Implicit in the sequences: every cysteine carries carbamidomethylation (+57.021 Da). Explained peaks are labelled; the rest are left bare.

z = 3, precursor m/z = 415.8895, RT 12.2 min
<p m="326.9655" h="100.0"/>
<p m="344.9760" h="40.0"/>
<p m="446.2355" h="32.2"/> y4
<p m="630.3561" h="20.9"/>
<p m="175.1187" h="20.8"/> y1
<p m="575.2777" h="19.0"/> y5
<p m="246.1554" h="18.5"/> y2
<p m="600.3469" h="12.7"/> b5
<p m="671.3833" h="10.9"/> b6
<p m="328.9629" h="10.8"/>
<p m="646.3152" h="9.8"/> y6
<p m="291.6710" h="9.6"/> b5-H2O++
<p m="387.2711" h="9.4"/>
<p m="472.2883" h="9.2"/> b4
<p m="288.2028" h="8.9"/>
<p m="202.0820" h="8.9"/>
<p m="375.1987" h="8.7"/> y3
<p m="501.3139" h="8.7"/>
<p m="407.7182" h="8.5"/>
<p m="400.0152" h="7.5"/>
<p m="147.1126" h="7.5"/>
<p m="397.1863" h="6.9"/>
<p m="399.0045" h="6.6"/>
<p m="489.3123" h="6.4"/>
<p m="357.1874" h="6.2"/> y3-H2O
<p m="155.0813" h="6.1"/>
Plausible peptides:
1) TRLTQAEAEAR - high
Modified residues: none; Formula: C50H88N18O19; Calculated monoisotopic mass: 1244.6473 Da; Error: -0.5 ppm; Bonds covered: 7 of 10; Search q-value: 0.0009; Neutral mass: 1244.647 Da

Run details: Recorded for this sample: material: biological traces on historical clothing; extract: SDS-PAGE single band, trypsin digest. The digestion used trypsin. The spectra were recorded on Orbitrap Astral.